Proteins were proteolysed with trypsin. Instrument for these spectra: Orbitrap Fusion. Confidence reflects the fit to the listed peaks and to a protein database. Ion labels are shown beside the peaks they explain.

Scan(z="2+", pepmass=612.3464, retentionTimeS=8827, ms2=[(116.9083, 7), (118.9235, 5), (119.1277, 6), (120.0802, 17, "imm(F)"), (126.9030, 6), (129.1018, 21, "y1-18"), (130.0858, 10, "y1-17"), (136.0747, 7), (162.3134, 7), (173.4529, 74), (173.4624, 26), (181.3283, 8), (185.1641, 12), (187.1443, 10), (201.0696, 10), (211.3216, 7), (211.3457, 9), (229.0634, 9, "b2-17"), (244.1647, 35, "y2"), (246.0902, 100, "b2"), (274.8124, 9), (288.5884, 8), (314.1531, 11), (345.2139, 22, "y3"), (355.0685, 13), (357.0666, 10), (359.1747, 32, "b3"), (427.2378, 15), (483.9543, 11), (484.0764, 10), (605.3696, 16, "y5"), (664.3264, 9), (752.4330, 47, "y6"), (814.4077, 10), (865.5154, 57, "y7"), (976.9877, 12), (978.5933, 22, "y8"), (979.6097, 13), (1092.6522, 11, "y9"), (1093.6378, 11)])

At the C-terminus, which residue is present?
The residue is lysine (K).

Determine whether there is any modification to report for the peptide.
Nope.

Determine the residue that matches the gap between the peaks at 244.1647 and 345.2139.
Subtraction gives 101.0492, which matches the residue mass of threonine (T) (101.0477).

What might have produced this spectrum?
MNILFFLTPK [0.99]

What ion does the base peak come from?
The peak at m/z 246.0902 is b2: the first 2 residues (MN), charge 1+.